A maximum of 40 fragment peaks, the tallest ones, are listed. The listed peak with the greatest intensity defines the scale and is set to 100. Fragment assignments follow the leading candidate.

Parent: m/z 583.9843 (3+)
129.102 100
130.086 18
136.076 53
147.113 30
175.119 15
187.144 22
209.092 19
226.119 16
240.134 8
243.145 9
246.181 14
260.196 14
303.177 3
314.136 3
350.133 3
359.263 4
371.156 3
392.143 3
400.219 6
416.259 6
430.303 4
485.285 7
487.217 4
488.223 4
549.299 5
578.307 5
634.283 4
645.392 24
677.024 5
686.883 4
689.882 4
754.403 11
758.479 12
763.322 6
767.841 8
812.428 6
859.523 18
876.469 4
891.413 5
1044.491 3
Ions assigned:
y1 +K	147.113
y2 +V	246.181
y3 +I	359.263
y4 +A	430.303
y6 +SQ	645.392
y7 +L	758.479
y8 +T	859.523
y12(2+)	689.882
y13(2+) +E	754.403
b2 +NK	243.145
b4 +ED	487.217
b5 +F	634.283
b6 +E	763.322
b7 +K	891.413
y1-18	129.102
y1-17	130.086
b2-17	226.119
b8-17(2+)	488.223
precursor-17(3+)	578.307
EDF internal	392.143
LSQA internal	400.219
Likeliest peptide: NKEDFEKTLSQAIVK
Probability: 99%
Mods: none; Molecular formula: C77H128N20O26; Calculated mass: 1748.9309 Da; Mass error: +0.1 ppm; Explained intensity: 61%; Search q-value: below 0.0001; Organism: Mus musculus; Measured neutral mass: 1748.931 Da; Order not shown by the fragments: N1-K2, S10-Q11

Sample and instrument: Source species: Mus musculus. Digestion: trypsin. Recorded with HCD fragmentation (instrument: Q Exactive HF-X).